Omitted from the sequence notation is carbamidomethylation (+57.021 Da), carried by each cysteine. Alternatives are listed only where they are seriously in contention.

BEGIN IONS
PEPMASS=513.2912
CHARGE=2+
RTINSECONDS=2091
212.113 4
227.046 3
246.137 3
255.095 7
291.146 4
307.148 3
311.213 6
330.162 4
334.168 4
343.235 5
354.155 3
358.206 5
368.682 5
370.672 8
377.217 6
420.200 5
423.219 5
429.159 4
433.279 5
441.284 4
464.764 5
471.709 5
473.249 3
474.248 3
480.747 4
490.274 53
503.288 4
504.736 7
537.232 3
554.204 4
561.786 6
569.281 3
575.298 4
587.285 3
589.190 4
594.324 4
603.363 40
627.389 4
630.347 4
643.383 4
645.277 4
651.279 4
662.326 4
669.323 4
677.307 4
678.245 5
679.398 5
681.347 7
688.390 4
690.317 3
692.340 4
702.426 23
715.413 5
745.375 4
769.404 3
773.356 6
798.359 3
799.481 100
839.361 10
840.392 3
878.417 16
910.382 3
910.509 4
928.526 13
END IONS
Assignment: PEPVIPFAR
Reliability: confident
Not ruled out: none
Molecular formula: C49H76N12O12; Monoisotopic mass: 1024.5706 Da; Share of listed intensity explained: 49%; Bond coverage: 5 of 8; Species: Mus musculus; Measured neutral mass: 1024.568 Da; Specificity: one end was not made by the enzyme; Order taken from the database: P6-R9
Peak annotations: 423.219 is b4 | 464.764 is y8(2+) | 473.249 is y4-NH3 | 490.274 is y4 | 603.363 is y5 | 702.426 is y6 | 799.481 is y7 | 910.509 is y8-H2O | 928.526 is y8

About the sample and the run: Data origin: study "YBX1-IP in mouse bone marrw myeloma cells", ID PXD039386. The sample material stems from Mus musculus. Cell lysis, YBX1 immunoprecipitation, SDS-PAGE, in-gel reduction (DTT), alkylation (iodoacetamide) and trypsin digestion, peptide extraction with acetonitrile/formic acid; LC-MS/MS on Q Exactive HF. Recorded for this sample: material: bone marrow myeloma cells; treatment: immunoprecipitation with anti-YBX1 antibody; extract: YBX1 immunoprecipitate, in-gel trypsin digest. Digestion protease: trypsin. The instrument in this experiment was Q Exactive HF; ions were fragmented by CID.